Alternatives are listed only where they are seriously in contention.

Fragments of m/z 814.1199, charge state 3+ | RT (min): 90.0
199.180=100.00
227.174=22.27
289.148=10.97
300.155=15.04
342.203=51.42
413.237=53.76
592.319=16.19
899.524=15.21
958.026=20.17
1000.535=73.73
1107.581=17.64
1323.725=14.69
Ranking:
  LIDALGGGVHALSHVTGGGIAANLAR (about even, 60%)
Neutral mass: 2439.338 Da
Labelled peaks:
* 199.180 = a2
* 227.174 = b2
* 300.155 = IDA internal
* 342.203 = b3
* 413.237 = b4
* 958.026 = y21^2
* 1000.535 = y11
* 1107.581 = y24^2
* 1323.725 = y14

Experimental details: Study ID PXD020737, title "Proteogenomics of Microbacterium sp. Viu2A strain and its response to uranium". The sample was taken from Microbacterium sp. Recorded for this sample: strain: Viu2A. Enzyme used for proteolysis: trypsin. Spectra were acquired on Q Exactive HF.